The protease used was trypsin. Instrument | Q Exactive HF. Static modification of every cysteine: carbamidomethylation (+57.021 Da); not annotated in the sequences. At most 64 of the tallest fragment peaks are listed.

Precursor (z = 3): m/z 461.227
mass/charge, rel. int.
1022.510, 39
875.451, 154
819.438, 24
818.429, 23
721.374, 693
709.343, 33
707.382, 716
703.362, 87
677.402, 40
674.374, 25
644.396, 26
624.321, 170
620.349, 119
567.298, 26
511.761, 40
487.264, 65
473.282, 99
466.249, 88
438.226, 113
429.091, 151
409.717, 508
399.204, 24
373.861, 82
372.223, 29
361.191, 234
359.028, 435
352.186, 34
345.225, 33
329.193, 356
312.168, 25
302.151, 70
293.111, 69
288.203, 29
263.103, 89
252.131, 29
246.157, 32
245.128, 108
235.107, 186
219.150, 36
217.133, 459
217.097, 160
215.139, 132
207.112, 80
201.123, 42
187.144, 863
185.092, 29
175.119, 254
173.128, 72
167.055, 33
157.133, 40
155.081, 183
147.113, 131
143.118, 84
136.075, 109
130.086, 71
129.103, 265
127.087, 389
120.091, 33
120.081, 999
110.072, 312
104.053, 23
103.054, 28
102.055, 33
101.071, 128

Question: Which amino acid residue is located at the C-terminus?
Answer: The residue is arginine (R).

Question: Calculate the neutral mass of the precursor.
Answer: 1380.659 Da, from (m/z − 1.00728) × 3.

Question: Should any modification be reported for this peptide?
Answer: No, none.

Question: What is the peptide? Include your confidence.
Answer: FDPFGPPGTHPGR, 0.99

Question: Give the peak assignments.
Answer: 175.12 y1; 329.19 y3; 466.25 y4; 567.30 y5; 624.32 y6; 721.37 y7; 361.19 y7++; 818.43 y8; 409.72 y8++; 875.45 y9; 438.23 y9++; 1022.51 y10; 511.76 y10++; 373.86 y11+++; 263.10 b2; 312.17 y3-NH3; 703.36 y7-H2O; 352.19 y7-H2O++; 235.11 a2; 127.09 int(GP-CO); 155.08 int(GP); 217.13 int(PF-CO); 245.13 int(PF); 302.15 int(PFG); 399.20 int(PFGP); 110.07 imm(H); 120.08 imm(F); 819.44 y8 13C